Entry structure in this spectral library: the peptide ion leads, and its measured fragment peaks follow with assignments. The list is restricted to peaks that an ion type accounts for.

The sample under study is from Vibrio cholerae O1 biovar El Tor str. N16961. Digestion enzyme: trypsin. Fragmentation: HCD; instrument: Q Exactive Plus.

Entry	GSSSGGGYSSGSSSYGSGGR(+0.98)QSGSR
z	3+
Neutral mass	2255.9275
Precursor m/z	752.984
- 117.066 7 "a2"
- 136.075 100 "immonium Y"
- 145.060 16 "b2"
- 147.076 4 "int(SS-CO)"
- 157.061 11 "int(SS-H2O)"
- 175.071 3 "int(SS)"
- 175.118 9 "y1"
- 214.082 18 "b3-H2O"
- 221.092 4 "int(GY)"
- 223.106 13 "int(YS-CO)"
- 251.103 6 "int(YS)"
- 262.150 11 "y2"
- 301.113 14 "b4-H2O"
- 319.171 23 "y3"
- 358.135 6 "b5-H2O"
- 406.202 48 "y4"
- 415.156 3 "b6-H2O"
- 472.179 3 "b7-H2O"
- 517.233 10 "y5-NH3"
- 534.260 53 "y5"
- 625.252 7 "a8"
- 635.240 15 "b8-H2O"
- 653.253 9 "b8"
- 691.342 12 "y6"
- 722.267 10 "b9-H2O"
- 731.342 15 "y7-NH3"
- 740.277 7 "b9"
- 748.366 28 "y7"
- 788.361 21 "y8-NH3"
- 805.387 48 "y8"
- 809.302 6 "b10-H2O"
- 827.308 6 "b10"
- 875.387 14 "y9-NH3"
- 892.418 36 "y9"
- 931.422 8 "y10-H2O"
- 932.416 40 "y10-NH3"
- 949.440 88 "y10"
- 953.361 7 "b12-H2O"
- 1040.386 4 "b13-H2O"
- 1112.503 20 "y11"
- 1127.424 16 "b14-H2O"
- 1145.423 6 "b14"
END
ID confidence: fairly high

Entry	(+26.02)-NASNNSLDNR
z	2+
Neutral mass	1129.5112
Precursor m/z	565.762
- 112.087 8 "immonium R-NH3"
- 113.071 21 "a1"
- 141.066 10 "b1"
- 158.092 15 "y1-NH3"
- 175.118 100 "y1"
- 184.107 24 "a2"
- 212.103 20 "b2"
- 289.163 23 "y2"
- 404.186 8 "y3"
- 517.273 6 "y4"
- 604.300 11 "y5"
- 718.343 9 "y6"
- 815.360 3 "y7-NH3"
- 832.386 13 "y7"
- 902.390 3 "y8-NH3"
- 919.419 32 "y8"
END
ID confidence: fairly high